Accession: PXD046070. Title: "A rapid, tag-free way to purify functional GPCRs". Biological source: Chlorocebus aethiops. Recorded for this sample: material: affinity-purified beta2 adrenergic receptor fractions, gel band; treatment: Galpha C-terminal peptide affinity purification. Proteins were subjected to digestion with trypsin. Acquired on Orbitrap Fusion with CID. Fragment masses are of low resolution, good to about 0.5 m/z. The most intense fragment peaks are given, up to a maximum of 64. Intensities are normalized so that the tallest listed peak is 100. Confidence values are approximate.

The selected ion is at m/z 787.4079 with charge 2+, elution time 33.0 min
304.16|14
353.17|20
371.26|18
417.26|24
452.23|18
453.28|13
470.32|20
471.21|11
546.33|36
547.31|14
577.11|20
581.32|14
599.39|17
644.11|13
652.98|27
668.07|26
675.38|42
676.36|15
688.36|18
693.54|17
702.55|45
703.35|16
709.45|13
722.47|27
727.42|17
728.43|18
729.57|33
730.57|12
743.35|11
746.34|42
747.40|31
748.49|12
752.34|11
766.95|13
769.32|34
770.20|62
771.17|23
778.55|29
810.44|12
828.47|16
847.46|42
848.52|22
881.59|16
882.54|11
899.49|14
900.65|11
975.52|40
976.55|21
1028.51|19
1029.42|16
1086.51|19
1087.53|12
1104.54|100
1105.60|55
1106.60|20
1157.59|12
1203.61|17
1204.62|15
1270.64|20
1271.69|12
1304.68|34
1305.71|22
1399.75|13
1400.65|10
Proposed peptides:
1. VAVTVEQTAEELER: almost certain
Molecular formula: C66H112N18O26; Monoisotopic mass: 1572.7995 Da; Precursor mass error: +1.1 ppm; Matched intensity: 70%; Bond coverage: 12 of 13; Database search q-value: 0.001; Measured neutral mass: 1572.801 Da; Stretches of unproven order: V1-A2
Assigned peaks: {"y2": 304.16, "b4-18": 353.17, "b4": 371.26, "y3": 417.26, "b5-18": 452.23, "b5": 470.32, "y4": 546.33, "y4 M+1": 547.31, "b6-18": 581.32, "b6": 599.39, "y11^2+": 652.98, "y5": 675.38, "y5 M+1": 676.36, "y12^2+": 702.55, "b7-18": 709.45, "b7": 727.42, "y6-18": 728.43, "y6": 746.34, "prec-18^2+": 778.55, "b8-18": 810.44, "b8": 828.47, "y7": 847.46, "y7 M+1": 848.52, "b9-18": 881.59, "b9-18 M+1": 882.54, "b9": 899.49, "b9 M+1": 900.65, "y8": 975.52, "y8 M+1": 976.55, "b10": 1028.51, "b10 M+1": 1029.42, "y9-18": 1086.51, "y9": 1104.54, "y9 M+1": 1105.60, "b11": 1157.59, "y10": 1203.61, "y10 M+1": 1204.62, "b12": 1270.64, "b12 M+1": 1271.69, "y11": 1304.68, "y11 M+1": 1305.71, "b13": 1399.75, "b13 M+1": 1400.65}